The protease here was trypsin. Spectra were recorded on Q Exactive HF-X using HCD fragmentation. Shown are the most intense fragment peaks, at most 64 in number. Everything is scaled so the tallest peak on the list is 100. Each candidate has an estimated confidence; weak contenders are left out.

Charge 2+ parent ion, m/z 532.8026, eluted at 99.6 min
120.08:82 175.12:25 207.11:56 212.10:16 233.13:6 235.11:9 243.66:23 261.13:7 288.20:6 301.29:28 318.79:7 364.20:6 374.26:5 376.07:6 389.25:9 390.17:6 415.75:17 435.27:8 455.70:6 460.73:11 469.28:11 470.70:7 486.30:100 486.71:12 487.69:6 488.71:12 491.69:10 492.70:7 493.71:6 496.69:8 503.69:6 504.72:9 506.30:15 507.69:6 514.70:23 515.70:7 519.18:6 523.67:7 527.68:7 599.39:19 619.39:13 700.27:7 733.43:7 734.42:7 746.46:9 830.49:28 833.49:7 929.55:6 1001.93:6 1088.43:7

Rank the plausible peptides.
{"SFPNLAFIR": 0.99}

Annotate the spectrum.
120.08: imm(F), 175.12: y1, 207.11: a2, 235.11: b2, 288.20: y2, 415.75: y7 2+, 435.27: y3, 506.30: y4, 619.39: y5, 733.43: y6, 830.49: y7

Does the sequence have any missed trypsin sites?
No missed cleavages.

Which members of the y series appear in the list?
y1, y2, y3, y4, y5, y6 and y7.

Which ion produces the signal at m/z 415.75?
The peak at m/z 415.75 is the ion y7 2+, which here means the last 7 residues (PNLAFIR), charge 2+.